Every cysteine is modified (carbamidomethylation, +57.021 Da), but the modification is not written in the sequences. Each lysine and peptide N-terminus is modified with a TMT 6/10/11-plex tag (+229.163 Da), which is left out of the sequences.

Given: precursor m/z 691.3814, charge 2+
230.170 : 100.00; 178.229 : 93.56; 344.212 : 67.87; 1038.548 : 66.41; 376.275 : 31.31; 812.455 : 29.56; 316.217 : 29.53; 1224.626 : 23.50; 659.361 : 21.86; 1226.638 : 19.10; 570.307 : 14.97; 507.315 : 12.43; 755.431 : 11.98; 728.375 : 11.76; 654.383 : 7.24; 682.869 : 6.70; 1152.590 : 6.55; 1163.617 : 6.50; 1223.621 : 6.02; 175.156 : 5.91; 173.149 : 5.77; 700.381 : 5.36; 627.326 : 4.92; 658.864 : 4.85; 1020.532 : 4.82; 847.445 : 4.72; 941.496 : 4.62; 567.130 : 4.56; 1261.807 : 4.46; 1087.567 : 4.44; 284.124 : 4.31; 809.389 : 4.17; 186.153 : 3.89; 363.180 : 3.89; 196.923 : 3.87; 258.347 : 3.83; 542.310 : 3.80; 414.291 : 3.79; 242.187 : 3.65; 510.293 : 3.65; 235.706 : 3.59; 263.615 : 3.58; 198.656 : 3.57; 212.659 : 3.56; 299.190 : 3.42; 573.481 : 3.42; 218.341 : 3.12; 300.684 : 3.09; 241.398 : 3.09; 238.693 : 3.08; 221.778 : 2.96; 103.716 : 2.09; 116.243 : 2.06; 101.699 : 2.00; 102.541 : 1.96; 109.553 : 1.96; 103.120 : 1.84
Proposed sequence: NPEGTFMK
ID confidence: firm, 99%
Alternatives: none in contention
Matched intensity: 59%
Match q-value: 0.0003
Observed mass: 1380.748 Da
Residues the ladder does not order: none
Explained peaks: y1+ +K at 376.28, y2+ +M at 507.32, y3+ +F at 654.38, y4+ +T at 755.43, y5+ +G at 812.46, y6+ +E at 941.50, y7+ +P at 1038.55, b1+ +N at 344.21, b3+ +PE at 570.31, b4+ +G at 627.33, b5+ +T at 728.38, y7-H2O+ at 1020.53, a1+ at 316.22, a3+ at 542.31, a5+ at 700.38, prec-NH3++ at 682.87, internal PEG at 284.12, cleaved tag at 230.17

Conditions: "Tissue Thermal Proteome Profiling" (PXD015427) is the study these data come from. Sample organism: Rattus norvegicus. Peptides were produced with trypsin as the protease. The measurements used Q Exactive as the mass spectrometer and HCD for fragmentation.